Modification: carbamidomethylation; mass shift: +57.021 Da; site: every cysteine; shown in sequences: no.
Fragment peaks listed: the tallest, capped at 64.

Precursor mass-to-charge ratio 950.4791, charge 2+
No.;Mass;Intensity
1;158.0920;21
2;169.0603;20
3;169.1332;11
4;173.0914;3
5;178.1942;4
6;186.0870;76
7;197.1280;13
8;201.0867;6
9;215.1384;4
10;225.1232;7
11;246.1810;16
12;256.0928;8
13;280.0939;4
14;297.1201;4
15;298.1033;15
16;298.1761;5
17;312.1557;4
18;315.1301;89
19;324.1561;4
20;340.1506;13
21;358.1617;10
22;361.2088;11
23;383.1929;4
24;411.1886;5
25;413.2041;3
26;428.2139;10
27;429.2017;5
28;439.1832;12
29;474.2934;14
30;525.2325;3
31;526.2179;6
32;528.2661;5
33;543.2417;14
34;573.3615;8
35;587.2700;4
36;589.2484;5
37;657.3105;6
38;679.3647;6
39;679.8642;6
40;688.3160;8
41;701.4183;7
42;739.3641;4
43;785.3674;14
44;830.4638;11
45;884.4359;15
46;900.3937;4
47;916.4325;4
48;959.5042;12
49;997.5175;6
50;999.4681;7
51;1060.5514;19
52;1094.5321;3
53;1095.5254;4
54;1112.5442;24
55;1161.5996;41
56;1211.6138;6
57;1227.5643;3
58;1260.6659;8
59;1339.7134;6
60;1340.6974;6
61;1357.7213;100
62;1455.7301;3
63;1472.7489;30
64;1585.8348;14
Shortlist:
* NAELDPVTTEEQVLDVK 99%
PTMs: none
Elemental formula: C81H134N20O32
Theoretical neutral mass: 1898.9473 Da
Bonds covered: 14 of 16
Protein's organism: Homo sapiens
Precursor neutral mass: 1898.944 Da
Residues whose order the peaks leave open: N1-A2, V16-K17
Labelled peaks:
  1357.7213 y12
  315.1301 b3
  186.0870 b2
  1161.5996 y10
  1472.7489 y13
  158.0920 a2
  169.0603 b2-NH3
  1060.5514 y9
  246.1810 y2
  298.1033 b3-NH3
  543.2417 b5
  1585.8348 y14
  474.2934 y4
  340.1506 int(ELD-H2O)
  197.1280 int(PV)
  959.5042 y8
  169.1332 int(PV-CO)
  361.2088 y3
  830.4638 y7
  358.1617 int(ELD)
  428.2139 b4
  573.3615 y5
  1260.6659 y11
  701.4183 y6
  657.3105 int(PVTTEE)
  679.8642 y12++ M+1
  526.2179 b5-NH3
  1339.7134 y12-H2O
  1340.6974 y12-NH3
  201.0867 int(AE)
  679.3647 y12++
  298.1761 int(PVT)
  528.2661 int(PVTTE)
  411.1886 b4-NH3
  429.2017 int(AELD)
  739.3641 b7
  312.1557 int(DPV)
  297.1201 b3-H2O
  525.2325 b5-H2O
  413.2041 int(DPVT)
  1455.7301 y13-NH3
  173.0914 int(AE-CO)

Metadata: The sample was obtained from Homo sapiens. Sample details: material: retinal pigment epithelium, organelle-enriched fraction; clinical group: no AMD (Minnesota Grading System stage 1). The proteins underwent trypsin digestion. The mass spectrometer was Orbitrap Fusion Lumos.